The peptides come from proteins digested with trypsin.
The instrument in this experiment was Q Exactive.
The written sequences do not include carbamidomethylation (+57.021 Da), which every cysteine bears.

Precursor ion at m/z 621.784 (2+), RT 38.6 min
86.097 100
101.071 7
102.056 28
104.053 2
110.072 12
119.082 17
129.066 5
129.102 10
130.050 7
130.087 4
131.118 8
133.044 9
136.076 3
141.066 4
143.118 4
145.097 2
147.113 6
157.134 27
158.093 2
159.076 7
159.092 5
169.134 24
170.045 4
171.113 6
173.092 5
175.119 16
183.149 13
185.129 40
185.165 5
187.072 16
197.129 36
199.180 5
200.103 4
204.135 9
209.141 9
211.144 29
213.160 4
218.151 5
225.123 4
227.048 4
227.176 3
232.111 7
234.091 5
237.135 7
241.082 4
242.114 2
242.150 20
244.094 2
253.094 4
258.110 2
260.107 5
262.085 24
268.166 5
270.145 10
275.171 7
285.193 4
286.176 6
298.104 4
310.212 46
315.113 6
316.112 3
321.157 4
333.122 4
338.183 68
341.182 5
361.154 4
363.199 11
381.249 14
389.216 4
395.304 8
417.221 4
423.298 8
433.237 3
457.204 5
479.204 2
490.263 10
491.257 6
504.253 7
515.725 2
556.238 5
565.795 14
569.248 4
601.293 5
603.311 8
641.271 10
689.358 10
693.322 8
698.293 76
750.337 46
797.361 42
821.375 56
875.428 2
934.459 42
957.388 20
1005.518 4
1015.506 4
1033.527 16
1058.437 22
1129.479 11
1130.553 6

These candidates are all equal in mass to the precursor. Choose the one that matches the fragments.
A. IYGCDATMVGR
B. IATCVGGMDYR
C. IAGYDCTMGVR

IATCVGGMDYR, labeled B. Matching b and y ions: 2 for A, 11 for B and 5 for C.

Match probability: 99%
Peak labels: 86.097: imm(L/I) | 104.053: imm(M) | 133.044: imm(C(cam)) | 136.076: imm(Y) | 157.134: a2 | 158.093: y1-NH3 | 175.119: y1 | 185.129: b2 | 268.166: b3-H2O | 286.176: b3 | 315.113: int ATC-H2O | 321.157: y2-NH3 | 333.122: int ATC | 338.183: y2 | 361.154: int TCV | 479.204: y8++ | 556.238: y10-H2O++ | 641.271: y5 | 698.293: y6 | 797.361: y7 | 957.388: y8 | 1058.437: y9 | 1129.479: y10
Likely co-fragmented peptide: LQWDQGEEGEAQTNAGK, 3+, precursor 620.95. Ions: 147.113: y1 | 204.135: y2 | 242.150: b2 | 275.171: y3 | 389.216: y4 | 490.263: y5 | 689.358: y7 | 875.428: y9